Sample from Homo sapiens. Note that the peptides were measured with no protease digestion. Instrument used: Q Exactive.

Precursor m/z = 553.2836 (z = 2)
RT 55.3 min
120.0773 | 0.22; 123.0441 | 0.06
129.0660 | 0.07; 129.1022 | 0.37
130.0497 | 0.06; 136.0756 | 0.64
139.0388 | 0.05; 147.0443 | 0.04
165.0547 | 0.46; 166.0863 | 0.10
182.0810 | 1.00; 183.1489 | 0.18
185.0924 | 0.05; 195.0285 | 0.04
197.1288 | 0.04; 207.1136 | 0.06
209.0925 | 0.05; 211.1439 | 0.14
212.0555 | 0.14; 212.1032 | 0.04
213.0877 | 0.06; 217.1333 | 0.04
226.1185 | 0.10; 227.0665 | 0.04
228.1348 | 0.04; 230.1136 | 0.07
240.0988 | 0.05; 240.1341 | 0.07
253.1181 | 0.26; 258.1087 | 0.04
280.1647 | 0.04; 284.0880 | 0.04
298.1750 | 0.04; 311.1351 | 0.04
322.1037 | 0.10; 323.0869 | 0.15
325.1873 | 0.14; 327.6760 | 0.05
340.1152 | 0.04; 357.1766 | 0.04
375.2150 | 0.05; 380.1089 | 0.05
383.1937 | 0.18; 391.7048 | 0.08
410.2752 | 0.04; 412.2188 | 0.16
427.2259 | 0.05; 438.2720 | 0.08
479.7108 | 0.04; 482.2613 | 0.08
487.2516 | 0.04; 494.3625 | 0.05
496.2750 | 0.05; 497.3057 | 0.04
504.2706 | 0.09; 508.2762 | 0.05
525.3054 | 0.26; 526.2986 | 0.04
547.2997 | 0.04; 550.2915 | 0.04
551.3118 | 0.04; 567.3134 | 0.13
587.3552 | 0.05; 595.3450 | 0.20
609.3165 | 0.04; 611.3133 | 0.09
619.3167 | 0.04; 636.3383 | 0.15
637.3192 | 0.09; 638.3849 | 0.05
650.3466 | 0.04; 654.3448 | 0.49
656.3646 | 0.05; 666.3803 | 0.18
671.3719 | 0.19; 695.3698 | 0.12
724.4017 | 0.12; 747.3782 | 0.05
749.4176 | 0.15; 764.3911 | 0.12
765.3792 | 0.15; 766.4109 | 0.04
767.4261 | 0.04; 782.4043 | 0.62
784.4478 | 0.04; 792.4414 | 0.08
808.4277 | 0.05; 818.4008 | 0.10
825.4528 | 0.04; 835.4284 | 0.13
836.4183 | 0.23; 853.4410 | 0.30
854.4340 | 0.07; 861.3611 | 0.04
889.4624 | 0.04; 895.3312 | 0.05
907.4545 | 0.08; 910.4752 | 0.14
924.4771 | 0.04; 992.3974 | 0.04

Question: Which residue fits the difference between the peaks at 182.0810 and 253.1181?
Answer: The residue matching the gap of 71.0371 is alanine (A), residue mass 71.0371.

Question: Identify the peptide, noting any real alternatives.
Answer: SPLNLEQAAY (fairly high)

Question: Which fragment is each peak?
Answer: 136.0756 imm(Y), 182.0810 y1, 183.1489 internal PL-CO, 185.0924 b2, 211.1439 internal PL, 228.1348 internal LN, 230.1136 internal EQ-CO, 240.0988 internal EQ-H2O, 253.1181 y2, 258.1087 internal EQ, 280.1647 b3-H2O, 298.1750 b3, 325.1873 internal PLN, 357.1766 internal NLE, 412.2188 b4, 438.2720 internal PLNL, 497.3057 a5, 508.2762 b5-NH3, 525.3054 b5, 567.3134 internal PLNLE, 636.3383 b6-H2O, 637.3192 b6-NH3, 654.3448 b6, 695.3698 internal PLNLEQ, 764.3911 b7-H2O, 765.3792 b7-NH3, 782.4043 b7, 835.4284 b8-H2O, 836.4183 b8-NH3, 853.4410 b8, 907.4545 b9-NH3, 924.4771 b9

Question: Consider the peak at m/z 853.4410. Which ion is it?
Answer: The signal at m/z 853.4410 is annotated b8: the first 8 residues (SPLNLEQA), charge 1+.

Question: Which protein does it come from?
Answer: Unconventional myosin-Ic (MYO1C, O00159), residues 367 to 376.

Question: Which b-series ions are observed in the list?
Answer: b2, b3, b4, b5, b6, b7, b8 and b9.